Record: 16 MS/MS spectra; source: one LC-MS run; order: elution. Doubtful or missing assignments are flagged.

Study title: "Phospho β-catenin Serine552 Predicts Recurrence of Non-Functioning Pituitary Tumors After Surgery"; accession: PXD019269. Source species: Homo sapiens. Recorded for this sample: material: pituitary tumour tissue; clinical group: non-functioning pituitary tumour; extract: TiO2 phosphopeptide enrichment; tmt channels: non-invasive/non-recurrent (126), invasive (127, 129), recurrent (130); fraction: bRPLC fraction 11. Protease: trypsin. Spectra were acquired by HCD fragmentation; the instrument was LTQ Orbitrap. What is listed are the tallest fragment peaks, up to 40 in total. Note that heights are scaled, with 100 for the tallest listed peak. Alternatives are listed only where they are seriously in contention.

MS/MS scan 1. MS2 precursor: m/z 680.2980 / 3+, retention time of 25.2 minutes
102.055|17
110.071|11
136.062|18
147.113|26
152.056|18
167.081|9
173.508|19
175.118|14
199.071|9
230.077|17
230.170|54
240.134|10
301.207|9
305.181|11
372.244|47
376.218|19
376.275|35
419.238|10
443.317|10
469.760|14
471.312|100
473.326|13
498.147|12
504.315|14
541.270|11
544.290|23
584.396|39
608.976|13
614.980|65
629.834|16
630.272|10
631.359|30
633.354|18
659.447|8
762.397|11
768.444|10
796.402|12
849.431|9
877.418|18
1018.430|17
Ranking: {"[+229.1629]-TRAMNYDEEVDET[+79.9663]R at M+1": 0.30, "[+229.1629]-TRAMNY[+79.9663]DEEVDETR at M+1": 0.10}
These differ only in where the modification sits.
Matched peaks under the best match:
m/z 175.118: y1
m/z 541.270: b7++
m/z 102.055: imm. E
m/z 230.170: whole tag

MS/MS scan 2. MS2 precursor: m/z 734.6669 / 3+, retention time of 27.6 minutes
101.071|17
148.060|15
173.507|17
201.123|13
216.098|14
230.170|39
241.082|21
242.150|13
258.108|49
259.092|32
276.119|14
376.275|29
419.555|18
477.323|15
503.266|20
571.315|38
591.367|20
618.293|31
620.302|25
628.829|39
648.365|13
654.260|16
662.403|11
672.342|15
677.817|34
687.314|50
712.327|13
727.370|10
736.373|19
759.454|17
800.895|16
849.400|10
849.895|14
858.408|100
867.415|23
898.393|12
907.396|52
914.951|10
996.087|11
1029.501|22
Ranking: {"[+229.1629]-GTDDS[+79.9663]PK[+229.1629]DSQEDLQE": 0.99}
Matched peaks:
m/z 148.060: y1
m/z 276.119: y2
m/z 503.266: b3
m/z 618.293: b4
m/z 620.302: b7++
m/z 677.817: b8++
m/z 907.396: b12++
m/z 258.108: y2-H2O
m/z 259.092: y2-NH3
m/z 687.314: b5-H3PO4
m/z 571.315: b7-H3PO4++
m/z 628.829: b8-H3PO4++
m/z 672.342: b9-H3PO4++
m/z 712.327: b9-H2O++
m/z 736.373: b10-H3PO4++
m/z 800.895: b11-H3PO4++
m/z 858.408: b12-H3PO4++
m/z 898.393: b12-H2O++
m/z 914.951: b13-H3PO4++
m/z 216.098: int SQ
m/z 242.150: int LQ
m/z 101.071: imm. Q
m/z 230.170: whole tag

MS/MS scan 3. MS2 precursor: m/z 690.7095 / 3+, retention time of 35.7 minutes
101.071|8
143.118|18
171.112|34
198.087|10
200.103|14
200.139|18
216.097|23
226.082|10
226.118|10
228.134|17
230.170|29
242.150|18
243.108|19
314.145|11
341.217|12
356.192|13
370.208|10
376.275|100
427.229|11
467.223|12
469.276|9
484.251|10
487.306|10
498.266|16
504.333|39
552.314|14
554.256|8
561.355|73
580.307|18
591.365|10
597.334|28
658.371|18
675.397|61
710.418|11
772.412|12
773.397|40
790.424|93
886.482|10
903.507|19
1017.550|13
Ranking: {"VAAQNLIQNTNIDNGQK[+229.1629]": 0.99}
Matched peaks:
m/z 376.275: y1
m/z 504.333: y2
m/z 561.355: y3
m/z 675.397: y4
m/z 790.424: y5
m/z 903.507: y6
m/z 1017.550: y7
m/z 171.112: b2
m/z 242.150: b3
m/z 370.208: b4
m/z 484.251: b5
m/z 597.334: b6
m/z 710.418: b7
m/z 487.306: y2-NH3
m/z 658.371: y4-NH3
m/z 772.412: y5-H2O
m/z 773.397: y5-NH3
m/z 886.482: y6-NH3
m/z 467.223: b5-NH3
m/z 580.307: b6-NH3
m/z 143.118: a2
m/z 198.087: int NT-H2O
m/z 200.103: int AQ
m/z 200.139: int NL-CO
m/z 216.097: int NT
m/z 228.134: int NL
m/z 243.108: int QN
m/z 314.145: int AQN
m/z 341.217: int NLI
m/z 356.192: int QNL
m/z 427.229: int AQNL
m/z 469.276: int QNLI
m/z 101.071: imm. Q
m/z 230.170: whole tag

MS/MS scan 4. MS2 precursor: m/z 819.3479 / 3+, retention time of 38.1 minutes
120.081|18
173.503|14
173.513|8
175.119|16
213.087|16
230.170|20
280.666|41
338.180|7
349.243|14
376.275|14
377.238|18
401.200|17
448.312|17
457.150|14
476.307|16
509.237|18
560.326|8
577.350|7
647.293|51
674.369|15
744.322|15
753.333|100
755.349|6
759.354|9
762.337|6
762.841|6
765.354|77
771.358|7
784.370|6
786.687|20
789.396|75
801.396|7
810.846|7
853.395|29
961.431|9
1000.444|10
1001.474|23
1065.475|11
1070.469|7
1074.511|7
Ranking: {"[+229.1629]-FVM[+15.9949]DDPDFESEGS[+79.9663]DTQRR": 0.95}
Matched peaks:
m/z 175.119: y1
m/z 560.326: y4
m/z 280.666: y4++
m/z 338.180: y5++
m/z 377.238: b1
m/z 476.307: b2
m/z 853.395: b5
m/z 1065.475: b7
m/z 801.396: y7-H3PO4
m/z 401.200: y7-H3PO4++
m/z 509.237: y9-H3PO4++
m/z 647.293: y11-H3PO4++
m/z 753.333: y13-H3PO4++
m/z 810.846: y14-H3PO4++
m/z 674.369: b4-CH4SO
m/z 789.396: b5-CH4SO
m/z 1001.474: b7-CH4SO
m/z 349.243: a1
m/z 448.312: a2
m/z 786.687: prec-H3PO4+++
m/z 213.087: int DP
m/z 120.081: imm. F
m/z 230.170: whole tag

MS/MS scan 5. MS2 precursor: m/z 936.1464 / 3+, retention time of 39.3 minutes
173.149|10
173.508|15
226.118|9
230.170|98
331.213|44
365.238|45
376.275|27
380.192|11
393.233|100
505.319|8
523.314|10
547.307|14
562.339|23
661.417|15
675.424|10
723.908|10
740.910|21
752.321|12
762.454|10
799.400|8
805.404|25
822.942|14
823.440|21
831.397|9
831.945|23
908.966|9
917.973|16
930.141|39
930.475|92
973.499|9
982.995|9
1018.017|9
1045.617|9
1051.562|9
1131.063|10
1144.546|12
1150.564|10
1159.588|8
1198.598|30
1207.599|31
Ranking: no peptide assigned

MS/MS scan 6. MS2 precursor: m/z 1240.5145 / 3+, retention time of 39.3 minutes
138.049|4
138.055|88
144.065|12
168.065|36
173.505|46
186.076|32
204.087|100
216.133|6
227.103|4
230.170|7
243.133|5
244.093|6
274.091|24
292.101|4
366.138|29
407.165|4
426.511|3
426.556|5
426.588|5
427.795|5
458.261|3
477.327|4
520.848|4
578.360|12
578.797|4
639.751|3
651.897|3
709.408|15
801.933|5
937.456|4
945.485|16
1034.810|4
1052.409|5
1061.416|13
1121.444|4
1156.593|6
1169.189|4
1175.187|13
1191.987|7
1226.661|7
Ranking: {"[+229.1629]-AK[+229.1629]PVVSDFDSDEEQDEREQS[+79.9663]EGS[+79.9663]GTDDE at M+1": 0.10, "[+229.1629]-AK[+229.1629]PVVSDFDS[+79.9663]DEEQDEREQSEGS[+79.9663]GTDDE at M+1": 0.10, "[+229.1629]-AK[+229.1629]PVVSDFDS[+79.9663]DEEQDEREQS[+79.9663]EGSGTDDE at M+1": 0.10, "[+229.1629]-AK[+229.1629]PVVSDFDSDEEQDEREQS[+79.9663]EGSGT[+79.9663]DDE at M+1": 0.10}
These differ only in where the modification sits.
Matched peaks under the best match:
m/z 427.795: b4++
m/z 477.327: b5++
m/z 520.848: b6++
m/z 578.360: b7++
m/z 651.897: b8++
m/z 709.408: b9++
m/z 801.933: b11-NH3++
m/z 230.170: whole tag

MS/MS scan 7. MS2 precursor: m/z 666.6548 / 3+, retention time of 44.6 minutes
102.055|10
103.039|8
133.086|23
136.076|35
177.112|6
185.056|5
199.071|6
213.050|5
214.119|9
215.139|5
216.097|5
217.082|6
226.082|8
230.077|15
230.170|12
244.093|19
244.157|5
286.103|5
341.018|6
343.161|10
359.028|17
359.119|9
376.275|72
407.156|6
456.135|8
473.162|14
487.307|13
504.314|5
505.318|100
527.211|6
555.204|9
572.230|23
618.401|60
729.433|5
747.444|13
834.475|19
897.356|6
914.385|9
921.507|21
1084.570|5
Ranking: {"DNENVVNEYSSELEK[+229.1629]": 0.99}
Matched peaks:
m/z 376.275: y1
m/z 505.318: y2
m/z 618.401: y3
m/z 747.444: y4
m/z 834.475: y5
m/z 921.507: y6
m/z 1084.570: y7
m/z 230.077: b2
m/z 359.119: b3
m/z 473.162: b4
m/z 572.230: b5
m/z 914.385: b8
m/z 487.307: y2-H2O
m/z 244.157: y2-H2O++
m/z 729.433: y4-H2O
m/z 213.050: b2-NH3
m/z 456.135: b4-NH3
m/z 555.204: b5-NH3
m/z 897.356: b8-NH3
m/z 199.071: int SE-H2O
m/z 214.119: int NV
m/z 216.097: int NE-CO
m/z 217.082: int SE
m/z 226.082: int NE-H2O
m/z 244.093: int NE
m/z 343.161: int ENV
m/z 407.156: int NEY
m/z 102.055: imm. E
m/z 136.076: imm. Y
m/z 230.170: whole tag

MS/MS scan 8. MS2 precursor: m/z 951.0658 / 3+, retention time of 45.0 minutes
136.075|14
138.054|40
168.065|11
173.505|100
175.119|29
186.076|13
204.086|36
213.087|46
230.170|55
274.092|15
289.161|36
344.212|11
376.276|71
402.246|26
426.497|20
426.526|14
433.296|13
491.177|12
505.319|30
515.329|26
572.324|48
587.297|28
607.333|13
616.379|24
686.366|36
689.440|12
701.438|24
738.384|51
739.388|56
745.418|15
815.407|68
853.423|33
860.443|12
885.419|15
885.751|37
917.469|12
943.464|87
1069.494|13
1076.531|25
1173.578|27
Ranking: {"[+229.1629]-NLDNEQPDY[+79.9663]DM[+15.9949]DSEDETLLNR": 0.80, "[+229.1629]-NLDNEQP[+15.9949]DY[+79.9663]DMDSEDETLLNR": 0.10, "[+229.1629]-NLDNEQPDYDM[+15.9949]DS[+79.9663]EDETLLNR": 0.05}
These differ only in where the modification sits.
Matched peaks under the best match:
m/z 175.119: y1
m/z 289.161: y2
m/z 402.246: y3
m/z 515.329: y4
m/z 616.379: y5
m/z 745.418: y6
m/z 860.443: y7
m/z 344.212: b1
m/z 572.324: b3
m/z 686.366: b4
m/z 815.407: b5
m/z 943.464: b6
m/z 136.075: imm. Y
m/z 230.170: whole tag

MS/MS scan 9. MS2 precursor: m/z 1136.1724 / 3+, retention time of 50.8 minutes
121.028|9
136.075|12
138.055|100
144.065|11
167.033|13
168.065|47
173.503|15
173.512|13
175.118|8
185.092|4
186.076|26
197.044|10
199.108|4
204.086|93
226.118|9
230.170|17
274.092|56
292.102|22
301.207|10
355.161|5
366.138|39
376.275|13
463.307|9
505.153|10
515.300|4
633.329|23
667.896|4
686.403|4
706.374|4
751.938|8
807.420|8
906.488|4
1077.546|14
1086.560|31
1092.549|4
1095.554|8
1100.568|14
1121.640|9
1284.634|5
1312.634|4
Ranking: {"[+229.1629]-FASGNTVADGYSSSDSFTS[+79.9663]DPEQIGSNVTR at M+1": 0.40, "[+229.1629]-FASGNTVADGYSSSDS[+79.9663]FTSDPEQIGSNVTR at M+1": 0.10, "[+229.1629]-FASGNTVADGYSSS[+79.9663]DSFTSDPEQIGSNVTR at M+1": 0.10, "[+229.1629]-FASGNTVADGYSS[+79.9663]SDSFTSDPEQIGSNVTR at M+1": 0.10}
These differ only in where the modification sits.
Matched peaks under the best match:
m/z 175.118: y1
m/z 633.329: y6
m/z 1100.568: y10
m/z 706.374: b5
m/z 807.420: b6
m/z 906.488: b7
m/z 1092.549: b9
m/z 1312.634: b11
m/z 1284.634: a11
m/z 136.075: imm. Y
m/z 230.170: whole tag

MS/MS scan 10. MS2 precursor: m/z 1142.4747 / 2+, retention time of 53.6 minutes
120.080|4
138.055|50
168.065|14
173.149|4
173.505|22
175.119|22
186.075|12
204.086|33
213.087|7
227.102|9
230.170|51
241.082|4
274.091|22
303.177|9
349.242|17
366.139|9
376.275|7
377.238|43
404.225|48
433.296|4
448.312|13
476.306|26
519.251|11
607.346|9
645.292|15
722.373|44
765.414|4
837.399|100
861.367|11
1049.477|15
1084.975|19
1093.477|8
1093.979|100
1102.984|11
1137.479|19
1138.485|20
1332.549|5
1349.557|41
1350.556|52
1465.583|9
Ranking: {"[+229.1629]-FVMDDPDFESEGS[+79.9663]DTQR": 0.85, "[+229.1629]-FVMDDPDFES[+79.9663]EGSDTQR": 0.05}
These differ only in where the modification sits.
Matched peaks under the best match:
m/z 175.119: y1
m/z 303.177: y2
m/z 404.225: y3
m/z 519.251: y4
m/z 377.238: b1
m/z 476.306: b2
m/z 607.346: b3
m/z 722.373: b4
m/z 837.399: b5
m/z 1049.477: b7
m/z 645.292: y6-H3PO4
m/z 861.367: y8-H3PO4
m/z 1137.479: y10-H3PO4
m/z 1349.557: y12-H3PO4
m/z 349.242: a1
m/z 448.312: a2
m/z 1093.477: prec-H3PO4++
m/z 213.087: int DP
m/z 120.080: imm. F
m/z 230.170: whole tag
m/z 1138.485: y10-H3PO4 13C
m/z 1350.556: y12-H3PO4 13C

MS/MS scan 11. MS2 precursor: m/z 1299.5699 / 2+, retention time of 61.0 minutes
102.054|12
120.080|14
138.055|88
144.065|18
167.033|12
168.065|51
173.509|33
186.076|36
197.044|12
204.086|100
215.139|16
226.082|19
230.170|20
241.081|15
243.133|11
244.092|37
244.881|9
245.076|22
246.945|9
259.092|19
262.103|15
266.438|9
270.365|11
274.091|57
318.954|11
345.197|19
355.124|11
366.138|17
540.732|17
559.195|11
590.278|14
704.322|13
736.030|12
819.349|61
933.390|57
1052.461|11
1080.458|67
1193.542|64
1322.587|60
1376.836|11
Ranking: {"[+229.1629]-DNMNDNFLEGEEENELTLNE": 0.90}
Matched peaks:
m/z 262.103: y2
m/z 345.197: b1
m/z 590.278: b3
m/z 704.322: b4
m/z 819.349: b5
m/z 933.390: b6
m/z 1080.458: b7
m/z 1193.542: b8
m/z 1322.587: b9
m/z 244.092: y2-H2O
m/z 245.076: y2-NH3
m/z 1052.461: a7
m/z 215.139: int LT
m/z 241.081: int EE-H2O
m/z 243.133: int LE
m/z 259.092: int EE
m/z 102.054: imm. E
m/z 120.080: imm. F
m/z 230.170: whole tag

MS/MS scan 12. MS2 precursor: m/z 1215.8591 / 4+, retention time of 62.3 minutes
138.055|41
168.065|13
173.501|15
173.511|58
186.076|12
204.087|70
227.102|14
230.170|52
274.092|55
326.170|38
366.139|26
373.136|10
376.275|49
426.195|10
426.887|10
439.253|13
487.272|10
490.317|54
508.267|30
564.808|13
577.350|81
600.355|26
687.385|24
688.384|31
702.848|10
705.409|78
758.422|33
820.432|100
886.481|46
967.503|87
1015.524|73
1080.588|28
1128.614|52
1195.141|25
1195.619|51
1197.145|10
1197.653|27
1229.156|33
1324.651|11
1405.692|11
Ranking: {"[+229.1629]-EQLSAQELM[+15.9949]ESGLQIQK[+229.1629]S[+79.9663]PEPEVLSTQEDLFDQSNK[+229.1629] at M+1": 0.60, "[+229.1629]-EQLSAQELM[+15.9949]ES[+79.9663]GLQIQK[+229.1629]SPEPEVLSTQEDLFDQSNK[+229.1629] at M+1": 0.15}
These differ only in where the modification sits.
Matched peaks under the best match:
m/z 376.275: y1
m/z 490.317: y2
m/z 577.350: y3
m/z 705.409: y4
m/z 820.432: y5
m/z 967.503: y6
m/z 1080.588: y7
m/z 1195.619: y8
m/z 1324.651: y9
m/z 487.272: b2
m/z 600.355: b3
m/z 687.385: b4
m/z 758.422: b5
m/z 886.481: b6
m/z 1015.524: b7
m/z 1128.614: b8
m/z 688.384: y4-NH3
m/z 1229.156: b18-H3PO4++
m/z 227.102: int PE
m/z 326.170: int PEV
m/z 373.136: int QED
m/z 439.253: int PEVL
m/z 230.170: whole tag

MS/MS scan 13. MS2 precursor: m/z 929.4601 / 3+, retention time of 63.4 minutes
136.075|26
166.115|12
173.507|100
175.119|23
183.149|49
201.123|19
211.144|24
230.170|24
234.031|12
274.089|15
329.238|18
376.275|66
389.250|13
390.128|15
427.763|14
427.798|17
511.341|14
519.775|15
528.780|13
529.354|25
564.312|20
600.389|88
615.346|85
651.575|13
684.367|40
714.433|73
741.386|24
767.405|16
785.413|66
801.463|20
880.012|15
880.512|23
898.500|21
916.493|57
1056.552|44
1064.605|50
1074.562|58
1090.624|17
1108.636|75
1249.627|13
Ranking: {"[+229.1629]-VSLANSNGTVEYDPLLTS[+79.9663]PETLR at M+1": 0.80, "[+229.1629]-VSLANSN[+0.9840]GT[+79.9663]VEYDPLLTSPETLR": 0.05}
Matched peaks under the best match:
m/z 175.119: y1
m/z 389.250: y3
m/z 615.346: y5
m/z 329.238: b1
m/z 529.354: b3
m/z 600.389: b4
m/z 714.433: b5
m/z 801.463: b6
m/z 684.367: y6-H3PO4
m/z 785.413: y7-H3PO4
m/z 1108.636: y10-H3PO4
m/z 511.341: b3-H2O
m/z 1056.552: b9-NH3
m/z 183.149: int PL-CO
m/z 201.123: int SL
m/z 211.144: int PL
m/z 136.075: imm. Y
m/z 230.170: whole tag

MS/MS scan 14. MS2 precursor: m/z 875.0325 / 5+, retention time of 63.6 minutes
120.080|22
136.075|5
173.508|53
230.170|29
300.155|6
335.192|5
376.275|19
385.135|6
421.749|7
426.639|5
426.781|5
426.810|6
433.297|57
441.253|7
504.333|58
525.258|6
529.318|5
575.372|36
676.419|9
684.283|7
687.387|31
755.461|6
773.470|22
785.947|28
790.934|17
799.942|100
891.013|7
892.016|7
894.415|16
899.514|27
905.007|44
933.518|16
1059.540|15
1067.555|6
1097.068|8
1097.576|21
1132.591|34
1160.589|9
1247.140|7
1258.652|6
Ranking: {"[+229.1629]-EGITGPPADSSK[+229.1629]PIGPDDAIDALSSDFTC[+57.0215]GS[+79.9663]PTAAGK[+229.1629] at M+1": 0.99}
Matched peaks:
m/z 376.275: y1
m/z 433.297: y2
m/z 504.333: y3
m/z 575.372: y4
m/z 676.419: y5
m/z 773.470: y6
m/z 529.318: b3
m/z 687.387: b5
m/z 1067.555: b9
m/z 799.942: b12++
m/z 905.007: b14++
m/z 933.518: b15++
m/z 1097.068: b18++
m/z 1132.591: b19++
m/z 755.461: y6-H2O
m/z 421.749: y7-H3PO4++
m/z 899.514: y8-H3PO4
m/z 1059.540: y9-H3PO4
m/z 1160.589: y10-H3PO4
m/z 790.934: b12-H2O++
m/z 300.155: int DAI
m/z 385.135: int GPDD
m/z 120.080: imm. F
m/z 230.170: whole tag
m/z 1097.576: b18++ 13C

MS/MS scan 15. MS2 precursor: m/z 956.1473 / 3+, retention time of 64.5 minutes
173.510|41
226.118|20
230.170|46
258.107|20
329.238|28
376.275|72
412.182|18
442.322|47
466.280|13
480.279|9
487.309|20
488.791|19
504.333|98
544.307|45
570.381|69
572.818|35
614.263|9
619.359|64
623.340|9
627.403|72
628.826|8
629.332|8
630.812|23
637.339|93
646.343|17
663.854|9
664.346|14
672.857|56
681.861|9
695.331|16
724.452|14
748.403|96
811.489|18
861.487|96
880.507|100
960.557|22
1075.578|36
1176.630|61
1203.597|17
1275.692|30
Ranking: {"[+229.1629]-VIQGPSS[+79.9663]PQGEAMVTDVLEDQK[+229.1629]": 0.98}
Matched peaks:
m/z 376.275: y1
m/z 504.333: y2
m/z 619.359: y3
m/z 748.403: y4
m/z 861.487: y5
m/z 960.557: y6
m/z 1075.578: y7
m/z 1176.630: y8
m/z 1275.692: y9
m/z 329.238: b1
m/z 442.322: b2
m/z 570.381: b3
m/z 627.403: b4
m/z 724.452: b5
m/z 811.489: b6
m/z 1203.597: b9
m/z 487.309: y2-NH3
m/z 880.507: b7-H3PO4
m/z 226.118: int PQ
m/z 258.107: int GEA
m/z 412.182: int PQGE
m/z 614.263: int PQGEAM
m/z 230.170: whole tag

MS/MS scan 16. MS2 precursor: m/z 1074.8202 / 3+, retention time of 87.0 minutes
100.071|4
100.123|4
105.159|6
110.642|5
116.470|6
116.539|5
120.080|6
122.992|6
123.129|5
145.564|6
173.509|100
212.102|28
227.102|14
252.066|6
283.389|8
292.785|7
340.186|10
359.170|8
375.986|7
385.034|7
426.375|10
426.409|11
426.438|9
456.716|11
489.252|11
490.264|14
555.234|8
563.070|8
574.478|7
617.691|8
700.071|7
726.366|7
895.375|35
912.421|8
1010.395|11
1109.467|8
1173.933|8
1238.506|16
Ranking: {"[+229.1629]-GSDS[+79.9663]PAADVEIEYVTEEPEIYEPNFI": 0.90}
Matched peaks:
m/z 490.264: y4
m/z 489.252: b3
m/z 895.375: b7
m/z 1010.395: b8
m/z 1109.467: b9
m/z 1238.506: b10
m/z 726.366: b6-H3PO4
m/z 912.421: b8-H3PO4
m/z 340.186: int PEI
m/z 359.170: int PNF
m/z 120.080: imm. F